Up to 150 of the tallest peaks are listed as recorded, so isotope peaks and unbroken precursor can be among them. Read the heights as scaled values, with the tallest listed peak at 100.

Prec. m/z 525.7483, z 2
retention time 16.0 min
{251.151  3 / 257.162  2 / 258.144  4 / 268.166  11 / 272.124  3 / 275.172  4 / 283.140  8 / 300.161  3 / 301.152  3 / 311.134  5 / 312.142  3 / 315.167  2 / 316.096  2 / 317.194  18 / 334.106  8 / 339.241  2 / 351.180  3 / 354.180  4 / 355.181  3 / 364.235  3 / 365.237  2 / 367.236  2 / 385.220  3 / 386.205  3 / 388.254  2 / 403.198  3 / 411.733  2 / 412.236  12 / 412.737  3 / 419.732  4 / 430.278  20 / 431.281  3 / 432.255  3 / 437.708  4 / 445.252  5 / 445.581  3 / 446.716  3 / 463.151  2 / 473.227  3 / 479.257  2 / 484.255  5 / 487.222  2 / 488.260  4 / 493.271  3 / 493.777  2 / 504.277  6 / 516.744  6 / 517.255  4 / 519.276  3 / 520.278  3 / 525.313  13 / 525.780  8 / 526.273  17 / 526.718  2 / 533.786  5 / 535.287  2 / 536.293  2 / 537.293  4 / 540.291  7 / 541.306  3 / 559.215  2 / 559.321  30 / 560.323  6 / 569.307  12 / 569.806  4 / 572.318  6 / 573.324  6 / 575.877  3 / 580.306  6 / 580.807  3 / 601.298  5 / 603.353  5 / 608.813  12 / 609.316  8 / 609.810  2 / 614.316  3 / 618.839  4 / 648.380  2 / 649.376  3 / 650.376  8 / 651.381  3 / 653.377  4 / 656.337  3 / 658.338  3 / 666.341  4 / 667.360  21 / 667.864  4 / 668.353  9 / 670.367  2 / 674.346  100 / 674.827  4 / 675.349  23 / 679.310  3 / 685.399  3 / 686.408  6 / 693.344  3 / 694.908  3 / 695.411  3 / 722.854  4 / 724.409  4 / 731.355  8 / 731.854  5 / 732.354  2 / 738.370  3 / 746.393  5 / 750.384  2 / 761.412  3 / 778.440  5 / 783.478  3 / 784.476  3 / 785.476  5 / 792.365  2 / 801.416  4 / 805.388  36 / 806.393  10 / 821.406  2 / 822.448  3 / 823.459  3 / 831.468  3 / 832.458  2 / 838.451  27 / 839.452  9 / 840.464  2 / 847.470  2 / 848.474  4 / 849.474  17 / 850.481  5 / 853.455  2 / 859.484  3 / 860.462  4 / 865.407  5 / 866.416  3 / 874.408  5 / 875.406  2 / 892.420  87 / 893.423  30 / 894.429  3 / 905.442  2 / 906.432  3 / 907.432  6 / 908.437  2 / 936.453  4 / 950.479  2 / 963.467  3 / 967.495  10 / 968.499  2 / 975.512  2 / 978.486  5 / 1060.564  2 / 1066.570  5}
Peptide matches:
  SASMDELAAR (confidence 0.99)
PTMs: none; Elemental formula: C41H71N13O17S; Matched intensity: 42%; From protein: Response regulator/adenylate cyclase (MXAN_7396, Q1CVS0); Taxon: Myxococcus xanthus; Observed mass: 1049.482 Da; Order not shown by the fragments: A8-R10
Labelled peaks:
674.346  y6+
892.420  y8+
805.388  y7+
559.321  y5+
893.423  y8+ isotope
675.349  y6+ isotope
430.278  y4+
317.194  y3+
806.393  y7+ isotope
334.106  int. SMD
516.744  precursor-H2O++
560.323  y5+ isotope
874.408  y8-H2O+
437.708  y8-H2O++
541.306  y5-H2O+
446.716  y8++
894.429  y8+ 2nd isotope
431.281  y4+ isotope
656.337  y6-H2O+
473.227  y9-H2O++
963.467  y9+
403.198  y7++
875.406  y8-H2O+ isotope
463.151  int. SMDE
316.096  int. SMD-H2O
Another precursor seems to contribute: AEAQLM[Oxidation]LQK/2 at m/z 524.28, with b3+ 272.124, y2+ 275.172, y3+ 388.254, y5+ 648.380, y7+ 847.470

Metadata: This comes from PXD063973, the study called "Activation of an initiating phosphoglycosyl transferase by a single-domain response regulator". The sample analysed here came from Myxococcus xanthus DK 1622. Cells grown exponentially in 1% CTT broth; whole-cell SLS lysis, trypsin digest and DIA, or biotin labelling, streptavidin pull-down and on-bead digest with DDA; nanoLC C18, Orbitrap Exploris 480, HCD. Protein cleavage by trypsin. Note that the data were acquired on Orbitrap Exploris 480 with HCD fragmentation.